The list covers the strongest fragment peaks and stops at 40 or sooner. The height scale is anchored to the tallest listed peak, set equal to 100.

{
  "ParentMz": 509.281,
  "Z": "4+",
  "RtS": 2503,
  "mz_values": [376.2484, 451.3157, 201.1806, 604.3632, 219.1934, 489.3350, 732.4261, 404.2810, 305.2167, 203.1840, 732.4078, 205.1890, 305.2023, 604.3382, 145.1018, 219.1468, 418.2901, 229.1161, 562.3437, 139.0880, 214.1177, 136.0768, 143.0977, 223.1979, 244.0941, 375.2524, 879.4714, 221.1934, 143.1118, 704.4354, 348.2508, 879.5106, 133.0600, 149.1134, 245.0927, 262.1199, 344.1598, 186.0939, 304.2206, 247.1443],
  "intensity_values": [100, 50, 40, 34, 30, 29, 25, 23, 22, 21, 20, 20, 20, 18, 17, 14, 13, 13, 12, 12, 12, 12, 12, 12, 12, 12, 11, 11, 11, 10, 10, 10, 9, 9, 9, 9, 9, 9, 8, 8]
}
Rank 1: [iTRAQ8plex]-ALDQFVNFSEQK[iTRAQ8plex], 0.99
Modifications: an iTRAQ 8-plex tag on the N-terminus and an iTRAQ 8-plex tag on K12; Formula: C78[13C]14H144N22[15N]2O27; Share of listed intensity explained: 37%; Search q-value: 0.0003; From protein: Structural maintenance of chromosomes protein (SMC3, A0ABI7W0R9); Neutral mass: 2033.095 Da
Assignments:
| m/z | ion |
|---|---|
| 348.2508 | a(1) |
| 376.2484 | b(1) |
| 451.3157 | y(1) |
| 489.3350 | b(2) |
| 562.3437 | y(2)-NH3 |
| 604.3632 | b(3) |
| 732.4261 | b(4) |
| 879.4714 | b(5) |

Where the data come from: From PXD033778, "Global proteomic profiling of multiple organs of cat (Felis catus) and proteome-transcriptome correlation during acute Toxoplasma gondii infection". Species: Felis catus. Sample details: time: 7 days post-infection. Digestion was done with trypsin. Note that the instrument was TripleTOF 5600.